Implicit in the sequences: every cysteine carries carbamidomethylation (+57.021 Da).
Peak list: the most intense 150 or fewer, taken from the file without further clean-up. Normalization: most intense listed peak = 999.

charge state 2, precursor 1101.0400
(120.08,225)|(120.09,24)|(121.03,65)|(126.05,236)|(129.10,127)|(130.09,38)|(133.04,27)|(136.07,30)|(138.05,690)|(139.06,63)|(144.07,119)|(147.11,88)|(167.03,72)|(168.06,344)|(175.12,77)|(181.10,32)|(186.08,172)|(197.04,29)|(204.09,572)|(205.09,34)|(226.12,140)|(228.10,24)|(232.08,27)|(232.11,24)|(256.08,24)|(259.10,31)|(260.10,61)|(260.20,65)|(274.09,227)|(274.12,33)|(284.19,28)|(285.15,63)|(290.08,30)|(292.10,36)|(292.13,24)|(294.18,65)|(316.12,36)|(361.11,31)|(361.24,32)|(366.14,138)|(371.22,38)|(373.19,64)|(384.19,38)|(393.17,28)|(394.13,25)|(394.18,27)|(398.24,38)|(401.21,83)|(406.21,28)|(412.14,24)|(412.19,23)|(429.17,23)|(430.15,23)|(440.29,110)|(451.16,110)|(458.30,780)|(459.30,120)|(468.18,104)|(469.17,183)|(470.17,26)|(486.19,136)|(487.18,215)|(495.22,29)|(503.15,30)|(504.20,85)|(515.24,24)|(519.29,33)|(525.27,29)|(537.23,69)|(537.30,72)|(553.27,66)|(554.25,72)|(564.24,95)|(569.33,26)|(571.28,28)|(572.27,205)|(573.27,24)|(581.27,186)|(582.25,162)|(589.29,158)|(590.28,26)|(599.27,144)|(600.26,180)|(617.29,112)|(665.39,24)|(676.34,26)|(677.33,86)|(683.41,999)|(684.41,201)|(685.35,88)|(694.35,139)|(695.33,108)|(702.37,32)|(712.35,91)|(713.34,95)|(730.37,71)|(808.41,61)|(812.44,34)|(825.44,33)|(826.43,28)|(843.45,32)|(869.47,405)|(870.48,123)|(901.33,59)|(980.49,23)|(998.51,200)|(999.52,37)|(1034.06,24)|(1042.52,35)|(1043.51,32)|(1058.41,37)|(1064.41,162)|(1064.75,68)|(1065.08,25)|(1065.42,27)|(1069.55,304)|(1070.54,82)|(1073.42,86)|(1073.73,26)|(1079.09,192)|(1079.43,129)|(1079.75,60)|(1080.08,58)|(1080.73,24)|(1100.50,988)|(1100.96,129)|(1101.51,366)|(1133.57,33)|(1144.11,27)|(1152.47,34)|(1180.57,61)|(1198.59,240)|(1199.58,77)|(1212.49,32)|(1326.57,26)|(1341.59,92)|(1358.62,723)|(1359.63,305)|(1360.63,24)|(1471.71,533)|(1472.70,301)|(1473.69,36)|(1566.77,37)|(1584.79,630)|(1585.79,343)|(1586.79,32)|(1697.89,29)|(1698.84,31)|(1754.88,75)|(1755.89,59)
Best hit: STGSNGILLCEAEGEPQPTIK (confidence 0.99)
PTMs: only the fixed ones
Calculated mass: 2200.0682 Da
Error: -1.2 ppm
Cleavages seen: 15 of 20
Species: Homo sapiens
Neutral mass: 2200.065 Da
Peak labels: y6 683.41 | y4 458.30 | y12 1358.62 | y14 1584.79 | y13 1471.71 | y8 869.47 | y14 iso1 1585.79 | y12 iso1 1359.63 | y10 1069.55 | y13 iso1 1472.70 | y11 1198.59 | b6-NH3 487.18 | y6 iso1 684.41 | y9 998.51 | b7-NH3 600.26 | a7 589.29 | b7-H2O 599.27 | int. PQ 226.12 | b6-H2O 486.19 | y1-H2O 129.10 | y4 iso1 459.30 | b7 617.29 | y4-H2O 440.29 | b8-NH3 713.34 | y12-NH3 1341.59 | b8-H2O 712.35 | y1 147.11 | b6 504.20 | y10 iso1 1070.54 | y16 1754.88 | int. PQPTI 537.30 | b8 730.37 | y2 260.20 | int. NGI 285.15 | y16 iso1 1755.89 | y1-NH3 130.09 | int. NGIL 398.24 | y9 iso1 999.52 | y14-H2O 1566.77 | int. GSNG 316.12 | y7 812.44 | int. LC 274.12 | b9-H2O 825.44 | a8 702.37 | b9 843.45 | y3 361.24 | y14 iso2 1586.79 | int. CEA 361.11 | int. GSN 259.10 | int. CE 290.08 | b9-NH3 826.43 | int. GIL 284.19 | imm(C(cam)) 133.04 | y5-NH3 569.33 | y12 iso2 1360.63 | y6-H2O 665.39 | b3-H2O 228.10 | y9-H2O 980.49 | b5-NH3 430.15 | b5-H2O 429.17

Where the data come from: Origin (species): Homo sapiens. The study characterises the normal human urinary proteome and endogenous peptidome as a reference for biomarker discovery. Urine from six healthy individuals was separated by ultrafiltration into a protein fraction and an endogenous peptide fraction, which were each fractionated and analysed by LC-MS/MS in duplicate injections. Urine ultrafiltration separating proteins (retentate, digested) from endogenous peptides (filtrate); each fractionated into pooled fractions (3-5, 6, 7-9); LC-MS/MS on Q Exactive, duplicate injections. Recorded for this sample: material: urine; clinical group: healthy; extract: protein fraction (ultrafiltration retentate, digested); fraction: fraction 3-5; method: LC-MS/MS, Q Exactive. Spectra were acquired by HCD fragmentation.